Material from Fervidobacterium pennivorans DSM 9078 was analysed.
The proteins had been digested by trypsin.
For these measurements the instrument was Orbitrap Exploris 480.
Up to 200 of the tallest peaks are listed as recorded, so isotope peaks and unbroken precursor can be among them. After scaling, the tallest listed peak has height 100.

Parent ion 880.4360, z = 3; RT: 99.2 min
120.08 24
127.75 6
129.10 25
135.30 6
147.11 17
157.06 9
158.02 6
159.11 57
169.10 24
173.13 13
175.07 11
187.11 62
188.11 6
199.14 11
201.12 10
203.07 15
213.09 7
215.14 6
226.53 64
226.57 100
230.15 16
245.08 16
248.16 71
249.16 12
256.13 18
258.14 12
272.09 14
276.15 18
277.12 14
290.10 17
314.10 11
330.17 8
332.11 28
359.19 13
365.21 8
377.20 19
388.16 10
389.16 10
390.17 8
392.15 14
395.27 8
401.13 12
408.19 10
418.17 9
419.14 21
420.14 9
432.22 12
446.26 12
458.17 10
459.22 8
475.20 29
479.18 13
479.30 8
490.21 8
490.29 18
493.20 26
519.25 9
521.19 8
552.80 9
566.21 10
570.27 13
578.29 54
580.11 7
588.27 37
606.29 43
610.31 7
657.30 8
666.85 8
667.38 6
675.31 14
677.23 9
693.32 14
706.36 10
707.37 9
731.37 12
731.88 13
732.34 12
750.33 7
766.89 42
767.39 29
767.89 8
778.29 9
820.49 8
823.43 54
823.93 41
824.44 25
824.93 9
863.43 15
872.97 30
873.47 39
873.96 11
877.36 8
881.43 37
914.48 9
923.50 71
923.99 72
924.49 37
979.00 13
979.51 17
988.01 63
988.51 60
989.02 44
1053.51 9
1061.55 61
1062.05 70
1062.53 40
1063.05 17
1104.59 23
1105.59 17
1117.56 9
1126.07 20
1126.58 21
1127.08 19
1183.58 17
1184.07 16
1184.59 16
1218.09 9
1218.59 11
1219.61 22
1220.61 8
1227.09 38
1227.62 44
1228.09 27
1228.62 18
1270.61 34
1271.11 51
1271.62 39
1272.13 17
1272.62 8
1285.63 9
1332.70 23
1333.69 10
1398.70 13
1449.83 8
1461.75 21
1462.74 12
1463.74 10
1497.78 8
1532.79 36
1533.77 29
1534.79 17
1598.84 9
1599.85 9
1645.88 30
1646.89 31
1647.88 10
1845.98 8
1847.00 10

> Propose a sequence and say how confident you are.
VSSDEFETVLAELDERISELETK
ID confidence: high, 99%

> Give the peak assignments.
120.08 is F immonium; 129.10 is y1-H2O+; 147.11 is y1+; 157.06 is SS-H2O internal; 159.11 is a2+; 169.10 is b2-H2O+; 173.13 is TV-CO internal; 175.07 is SS internal; 187.11 is b2+; 188.11 is b2+ 13C; 201.12 is TV internal; 203.07 is SD internal; 230.15 is y2-H2O+; 245.08 is DE internal; 248.16 is y2+; 249.16 is y2+ 13C; 256.13 is b3-H2O+; 272.09 is SSD-H2O internal; 277.12 is EF internal; 290.10 is SSD internal; 314.10 is SDE-H2O internal; 330.17 is ETV internal; 332.11 is SDE internal; 359.19 is y3-H2O+; 377.20 is y3+; 392.15 is DEF internal; 419.14 is SSDE internal; 420.14 is SSDE internal 13C; 479.18 is SDEF internal; 490.29 is y4+; 521.19 is DEFE internal; 552.80 is y9++; 610.31 is y10++; 666.85 is y11++; 706.36 is y6+; 731.37 is y12++; 731.88 is y12++ 13C; 766.89 is y13++; 767.39 is y13++ 13C; 767.89 is y13++ 13C2; 823.43 is y14++; 823.93 is y14++ 13C; 824.44 is y14++ 13C2; 872.97 is y15++; 873.47 is y15++ 13C; 877.36 is b8-H2O+; 914.48 is y16-H2O++; 923.50 is y16++; 923.99 is y16++ 13C; 924.49 is y16++ 13C2; 979.00 is y17-H2O++; 979.51 is y17-H2O++ 13C; 988.01 is y17++; 988.51 is y17++ 13C; 989.02 is y17++ 13C2; 1061.55 is y18++; 1104.59 is y9+; 1105.59 is y9+ 13C; 1117.56 is y19-NH3++; 1126.07 is y19++; 1126.58 is y19++ 13C; 1127.08 is y19++ 13C2; 1183.58 is y20++; 1184.07 is y20++ 13C; 1218.09 is y21-H2O++; 1218.59 is y21-H2O++ 13C; 1219.61 is y10+; 1220.61 is y10+ 13C; 1227.09 is y21++; 1270.61 is y22++; 1271.11 is y22++ 13C; 1271.62 is y22++ 13C2; 1272.13 is y22++ 13C3; 1332.70 is y11+; 1333.69 is y11+ 13C; 1461.75 is y12+; 1532.79 is y13+; 1645.88 is y14+; 1646.89 is y14+ 13C; 1647.88 is y14+ 13C2; 1845.98 is y16+; 1847.00 is y16+ 13C